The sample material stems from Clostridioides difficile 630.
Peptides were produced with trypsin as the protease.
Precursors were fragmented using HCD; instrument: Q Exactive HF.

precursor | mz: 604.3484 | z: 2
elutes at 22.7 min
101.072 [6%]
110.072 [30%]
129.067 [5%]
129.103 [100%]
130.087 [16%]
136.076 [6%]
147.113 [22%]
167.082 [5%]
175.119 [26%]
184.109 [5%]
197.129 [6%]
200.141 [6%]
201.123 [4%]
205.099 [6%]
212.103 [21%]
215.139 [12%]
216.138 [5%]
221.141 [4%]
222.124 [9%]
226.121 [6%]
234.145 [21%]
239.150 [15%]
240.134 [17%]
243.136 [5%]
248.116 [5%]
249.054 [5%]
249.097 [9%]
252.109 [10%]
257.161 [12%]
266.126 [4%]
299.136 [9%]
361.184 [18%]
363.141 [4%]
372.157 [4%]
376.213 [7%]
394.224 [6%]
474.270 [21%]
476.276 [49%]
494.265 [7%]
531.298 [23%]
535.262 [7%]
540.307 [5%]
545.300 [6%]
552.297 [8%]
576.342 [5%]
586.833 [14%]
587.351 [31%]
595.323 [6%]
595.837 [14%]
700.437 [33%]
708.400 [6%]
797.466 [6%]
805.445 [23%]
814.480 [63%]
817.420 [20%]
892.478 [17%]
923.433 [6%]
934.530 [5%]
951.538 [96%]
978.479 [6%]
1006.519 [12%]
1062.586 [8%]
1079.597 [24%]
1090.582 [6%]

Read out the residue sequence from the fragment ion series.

A neutral mass of 1206.682 Da follows from the precursor at m/z 604.3484 with charge 2+.

y ladder (C-terminus first), start = water + proton (19.018):
y1 175.119: +156.101 = R
y ion 361.184: +186.065 = a gap (could be W, or A + D, or E + G, in either order)
y ion 474.270: +113.086 = L/I
y ion 587.351: +113.081 = L/I
y ion 700.437: +113.086 = L/I
y ion 814.480: +114.043 = N
y ion 951.538: +137.058 = H
y ion 1079.597: +128.059 = Q
Step from the last y ion to MH+: 128.09 = K

Reading the b ions from the N-terminus, with a proton (1.007) as the start:
b2 257.161: +256.154 = a gap (could be K + Q, in either order)
b3 394.224: +137.063 = H

Combined: KQHNLLL[186.065 Da]R. These steps give only the mass of each gap. Mass does not tell L from I, so L stands for either.

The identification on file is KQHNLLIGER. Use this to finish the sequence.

186.065 Da is GE, whose residues add up to 186.064.
Its calculated mass is 1206.683 Da, and the precursor gives 1206.682.

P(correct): 0.99
Labelled peaks:
175.119	y1
361.184	y3
474.270	y4
587.351	y5
700.437	y6
814.480	y7
951.538	y8
476.276	y8^2
1079.597	y9
540.307	y9^2
257.161	b2
394.224	b3
531.298	y9-H2O^2
239.150	b2-H2O
240.134	b2-NH3
376.213	b3-H2O
595.837	precursor-NH3^2
252.109	internal-HN
266.126	internal-QH
101.072	imm. Q
110.072	imm. H